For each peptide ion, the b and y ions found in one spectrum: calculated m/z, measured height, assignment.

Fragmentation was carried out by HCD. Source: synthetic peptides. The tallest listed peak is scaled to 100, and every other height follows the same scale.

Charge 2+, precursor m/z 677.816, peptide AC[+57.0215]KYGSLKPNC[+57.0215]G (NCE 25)
232.075 45 b2
236.070 11 y2
360.170 21 b3
447.166 76 y4
523.233 37 b4
560.284 3 b10++
562.282 70 y10++
575.261 24 y5
580.255 11 b5
640.300 12 b11++
642.297 22 y11++
667.287 8 b6
688.345 12 y6
775.377 15 y7
780.371 19 b7
832.398 74 y8
908.466 50 b8
995.461 100 y9
1119.562 4 b10
1123.556 31 y10

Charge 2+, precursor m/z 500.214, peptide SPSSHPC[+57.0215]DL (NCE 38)
132.102 21 y1
185.092 31 b2
247.129 11 y2
272.124 6 b3
407.159 31 y3
456.698 10 y8++
496.215 8 b5
504.212 100 y4
641.271 6 y5
728.303 4 y6
753.298 3 b7
815.335 34 y7
868.325 6 b8
912.388 4 y8

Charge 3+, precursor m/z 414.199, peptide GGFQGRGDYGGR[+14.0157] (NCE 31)
115.050 4 b2
189.135 3 y1
246.156 1 y2
262.119 4 b3
303.178 6 y3
397.699 2 y7++
426.210 81 y8++
466.241 10 y4
490.239 100 y9++
563.773 26 y10++
592.284 2 y11++
638.289 5 y6
775.348 1 b8

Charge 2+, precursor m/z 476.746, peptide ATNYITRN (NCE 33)
133.061 5 y1
173.092 24 b2
287.135 14 b3
289.162 11 y2
390.210 77 y3
450.198 4 b4
503.294 100 y4
563.282 6 b5
666.357 75 y5
780.400 78 y6
820.431 2 b7
881.448 4 y7

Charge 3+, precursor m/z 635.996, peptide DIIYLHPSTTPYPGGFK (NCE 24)
147.113 2 y1
229.118 33 b2
342.202 7 b3
383.200 7 y7++
505.277 10 y5
576.290 2 y11++
644.820 11 y12++
668.340 1 y6
701.356 7 b12++
755.409 1 b6
765.393 14 y7
782.893 41 y14++
839.435 100 y15++
866.441 1 y8
1054.520 1 y10
1141.589 1 b10
1151.573 20 y11

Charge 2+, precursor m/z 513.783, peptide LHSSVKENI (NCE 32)
132.102 9 y1
246.145 8 y2
251.150 100 b2
338.182 10 b3
391.214 5 b7++
448.235 41 b8++
457.241 76 y8++
503.282 18 y4
524.283 9 b5
602.351 6 y5
689.383 10 y6
776.415 53 y7
895.463 5 b8
913.474 6 y8

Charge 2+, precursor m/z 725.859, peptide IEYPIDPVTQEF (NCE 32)
166.086 75 y1
243.134 100 b2
295.129 16 y2
406.197 19 b3
423.187 7 y3
503.250 14 b4
524.235 14 y4
616.334 8 b5
720.356 48 y6
731.361 36 b6
828.414 9 b7
835.383 9 y7
927.482 15 b8
1028.530 7 b9
1045.520 12 y9
1156.589 3 b10

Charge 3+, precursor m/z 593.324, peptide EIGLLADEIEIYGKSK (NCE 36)
147.113 16 y1
234.145 28 y2
243.134 30 b2
291.666 3 y5++
300.155 32 b3
362.240 13 y3
413.239 7 b4
419.261 58 y4
469.271 4 y8++
533.793 6 y9++
582.325 86 y5
591.306 15 y10++
626.825 17 y11++
683.367 11 y12++
695.409 54 y6
712.388 4 b7
824.451 100 y7
841.430 7 b8
937.535 42 y8
1066.578 18 y9
1181.605 31 y10
1252.642 31 y11
1365.726 6 y12

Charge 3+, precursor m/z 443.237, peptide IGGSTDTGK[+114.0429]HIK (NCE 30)
147.113 19 y1
171.113 19 b2
260.197 10 y2
397.256 18 y3
399.235 16 y6++
456.749 9 y7++
507.272 25 y8++
550.788 27 y9++
579.299 34 y10++
607.810 100 y11++
696.415 24 y5
797.463 31 y6
912.490 24 y7
1013.537 8 y8
1068.507 7 b10

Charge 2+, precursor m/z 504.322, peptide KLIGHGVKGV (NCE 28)
175.108 11 y2
242.186 20 b2
303.203 39 y3
353.224 7 b7++
355.270 23 b3
383.732 17 y8++
402.271 6 y4
412.292 7 b4
417.271 77 b8++
440.274 10 y9++
445.782 37 b9++
459.293 21 y5
549.351 20 b5
596.352 21 y6
606.372 10 b6
653.373 51 y7
705.441 76 b7
766.457 100 y8
833.536 15 b8
879.541 51 y9

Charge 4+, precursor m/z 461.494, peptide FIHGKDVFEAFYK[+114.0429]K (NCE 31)
147.113 31 y1
261.160 24 b2
276.661 3 y3++
292.171 10 b5++
349.685 7 b6++
350.195 15 y4++
358.519 6 b9+++
382.198 6 b10+++
389.251 66 y2
398.219 41 b3
399.219 21 b7++
450.235 11 y6++
455.240 9 b4
472.753 38 b8++
523.769 24 y7++
528.272 21 y12+++
537.274 59 b9++
552.314 100 y3
572.793 53 b10++
573.303 45 y8++
583.335 8 b5
694.864 11 y10++
698.362 21 b6
699.382 42 y4
770.420 29 y5
797.430 25 b7
899.462 12 y6
944.499 10 b8
1046.531 3 y7
1073.542 4 b9
1144.579 7 b10
1145.599 7 y8